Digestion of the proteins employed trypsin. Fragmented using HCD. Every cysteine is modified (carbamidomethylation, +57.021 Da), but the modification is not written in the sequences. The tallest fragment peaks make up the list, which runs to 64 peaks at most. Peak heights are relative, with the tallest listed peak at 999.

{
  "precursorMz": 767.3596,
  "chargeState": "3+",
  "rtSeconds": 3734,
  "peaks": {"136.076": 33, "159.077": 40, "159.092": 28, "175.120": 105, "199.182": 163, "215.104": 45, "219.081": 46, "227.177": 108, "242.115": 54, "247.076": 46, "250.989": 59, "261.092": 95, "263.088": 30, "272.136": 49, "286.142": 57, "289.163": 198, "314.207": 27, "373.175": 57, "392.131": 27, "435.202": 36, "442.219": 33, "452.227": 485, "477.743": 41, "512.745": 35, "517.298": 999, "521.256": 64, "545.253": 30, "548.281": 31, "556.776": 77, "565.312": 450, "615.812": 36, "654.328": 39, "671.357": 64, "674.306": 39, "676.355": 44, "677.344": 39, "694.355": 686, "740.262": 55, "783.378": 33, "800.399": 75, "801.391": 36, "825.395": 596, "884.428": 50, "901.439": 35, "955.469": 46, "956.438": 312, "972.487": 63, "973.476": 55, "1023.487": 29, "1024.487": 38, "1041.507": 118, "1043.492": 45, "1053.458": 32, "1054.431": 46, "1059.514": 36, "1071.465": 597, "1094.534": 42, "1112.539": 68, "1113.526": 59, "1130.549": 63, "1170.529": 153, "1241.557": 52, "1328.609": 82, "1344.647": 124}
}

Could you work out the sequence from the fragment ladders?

The precursor m/z of 767.3596 at charge 3+ translates to a neutral mass of 2299.057 Da.

For the y series, read from the C-terminus and start from water plus a proton (19.018):
y1 175.120: +156.102 = R
y2 289.163: +114.043 = N
y3 452.227: +163.064 = Y
y4 565.312: +113.085 = L/I
y5 694.355: +129.043 = E
y6 825.395: +131.040 = M
y7 956.438: +131.043 = M
y8 1071.465: +115.027 = D
y9 1170.529: +99.064 = V
y11 1328.609: +158.080 = a gap (could be A + S, or G + T, in either order)
MH+ minus the last y ion: 971.46 = a stretch of undetermined residues

With a proton (1.007) as the starting point, the b ladder from the N-terminus reads:
b2 227.177: +226.170 = tentatively L/I + L/I
b3 314.207: +87.030 = S
b(n) 671.357: +357.150 = a stretch of undetermined residues
b(n) 800.399: +129.042 = E
b(n) 901.439: +101.040 = T
b(n) 972.487: +71.048 = A
b(n) 1059.514: +87.027 = S
b(n) 1130.549: +71.035 = A
b(n) 1344.647: +214.098 = a gap (could be D + V, in either order)

These singly charged ions give only part of the sequence: (226.170 Da)S(357.150 Da)ETASAVDMMELYNR. Leu and Ile weigh the same, so both are written L.

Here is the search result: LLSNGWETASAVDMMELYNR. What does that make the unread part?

226.170 Da is LL, whose residues add up to 226.168.
357.150 Da is NGW, whose residues add up to 357.144.
Peptide mass: 2299.061 Da (calculated).

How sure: 99%
Fragment annotation: 136.076 immonium Y; 159.077 internal-AS; 159.092 immonium W; 175.120 y1; 199.182 a2; 215.104 internal-VD; 219.081 internal-DM-CO; 227.177 b2; 247.076 internal-DM; 261.092 internal-ME; 263.088 internal-MM; 272.136 y2-NH3; 286.142 internal-AVD; 289.163 y2; 314.207 b3; 373.175 internal-SAVD; 392.131 internal-MME; 435.202 y3-NH3; 452.227 y3; 548.281 y4-NH3; 565.312 y4; 654.328 b6-NH3; 671.357 b6; 694.355 y5; 783.378 b7-NH3; 800.399 b7; 825.395 y6; 901.439 b8; 956.438 y7; 972.487 b9; 1041.507 b10-H2O; 1053.458 y8-H2O; 1054.431 y8-NH3; 1059.514 b10; 1071.465 y8; 1112.539 b11-H2O; 1113.526 b11-NH3; 1130.549 b11; 1170.529 y9; 1328.609 y11; 1344.647 b13